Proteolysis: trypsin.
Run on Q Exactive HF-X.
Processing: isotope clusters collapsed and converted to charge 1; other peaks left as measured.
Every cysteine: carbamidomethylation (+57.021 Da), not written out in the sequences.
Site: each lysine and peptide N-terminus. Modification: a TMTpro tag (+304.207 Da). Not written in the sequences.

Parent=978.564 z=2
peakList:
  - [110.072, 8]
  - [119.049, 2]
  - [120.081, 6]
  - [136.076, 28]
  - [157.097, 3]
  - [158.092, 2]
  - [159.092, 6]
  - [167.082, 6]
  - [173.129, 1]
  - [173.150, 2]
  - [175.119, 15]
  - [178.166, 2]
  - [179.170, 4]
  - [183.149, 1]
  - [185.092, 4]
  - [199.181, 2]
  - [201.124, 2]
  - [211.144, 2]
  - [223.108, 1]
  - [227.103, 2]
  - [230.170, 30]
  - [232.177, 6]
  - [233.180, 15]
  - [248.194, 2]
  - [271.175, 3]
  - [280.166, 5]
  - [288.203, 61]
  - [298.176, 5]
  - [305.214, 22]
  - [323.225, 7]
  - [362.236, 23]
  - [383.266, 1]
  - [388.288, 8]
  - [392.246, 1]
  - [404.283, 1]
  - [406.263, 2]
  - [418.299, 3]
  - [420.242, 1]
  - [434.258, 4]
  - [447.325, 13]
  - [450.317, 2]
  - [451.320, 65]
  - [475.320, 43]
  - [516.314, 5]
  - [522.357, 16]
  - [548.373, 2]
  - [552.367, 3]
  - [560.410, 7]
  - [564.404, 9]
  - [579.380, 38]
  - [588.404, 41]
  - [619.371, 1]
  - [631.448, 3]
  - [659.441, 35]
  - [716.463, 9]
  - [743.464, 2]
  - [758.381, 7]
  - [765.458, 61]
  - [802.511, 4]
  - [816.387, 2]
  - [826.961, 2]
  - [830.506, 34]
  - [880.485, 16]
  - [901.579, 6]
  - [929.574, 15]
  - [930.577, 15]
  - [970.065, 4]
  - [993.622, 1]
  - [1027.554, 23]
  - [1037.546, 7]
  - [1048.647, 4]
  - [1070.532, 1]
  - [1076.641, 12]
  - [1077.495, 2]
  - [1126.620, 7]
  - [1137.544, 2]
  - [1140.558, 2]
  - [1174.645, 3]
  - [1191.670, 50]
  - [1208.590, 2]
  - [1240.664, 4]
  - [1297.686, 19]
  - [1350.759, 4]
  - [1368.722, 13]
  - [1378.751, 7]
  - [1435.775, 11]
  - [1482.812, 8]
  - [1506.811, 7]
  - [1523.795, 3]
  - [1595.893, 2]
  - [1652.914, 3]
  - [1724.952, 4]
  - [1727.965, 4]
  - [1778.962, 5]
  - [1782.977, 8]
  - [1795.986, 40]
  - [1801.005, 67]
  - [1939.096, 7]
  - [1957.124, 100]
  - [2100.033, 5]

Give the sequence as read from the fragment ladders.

Given a precursor m/z of 978.564 and a charge of 2+, the neutral mass equals 1955.113 Da.

y-ion ladder, read starting at the C-terminus, from H2O plus a proton (19.018):
y1 451.320: +432.302 = K(+304.21)
y2 522.357: +71.037 = A
y3 579.380: +57.023 = G
y4 765.458: +186.078 = W
y5 880.485: +115.027 = D
y6 1027.554: +147.069 = F
y7 1126.620: +99.066 = V
y8 1240.664: +114.044 = N
y9 1297.686: +57.022 = G
y10 1368.722: +71.036 = A
Beyond the last y ion, up to the whole peptide (MH+): 587.40 = an unread stretch

b ladder as read from the N-terminus, with a proton (1.007) as the base:
b1 362.236: +361.229 = G with the terminal +304.21
b2 475.320: +113.084 = L/I
b3 588.404: +113.084 = L/I
b4 659.441: +71.037 = A
b5 716.463: +57.022 = G
b6 830.506: +114.043 = N
b7 929.574: +99.068 = V
b8 1076.641: +147.067 = F
b9 1191.670: +115.029 = D

The matching peptide is GLLAGNVFDWGAK; 1955.113 Da is its calculated mass. The masses do not tell L from I, so that choice is not read from the ladders.

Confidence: 99%
What each peak is:
- y1, 451.320
- y2, 522.357
- y3, 579.380
- y4, 765.458
- y5, 880.485
- y6, 1027.554
- y7, 1126.620
- y8, 1240.664
- y9, 1297.686
- y10, 1368.722
- b1, 362.236
- b2, 475.320
- b3, 588.404
- b4, 659.441
- b5, 716.463
- b6, 830.506
- b7, 929.574
- b8, 1076.641
- b9, 1191.670
- b9-NH3, 1174.645
- a2, 447.325
- a3, 560.410
- a4, 631.448
- a6, 802.511
- a7, 901.579
- a8, 1048.647
- immonium F, 120.081
- immonium W, 159.092
- tag ion, 305.214
- b7 13C, 930.577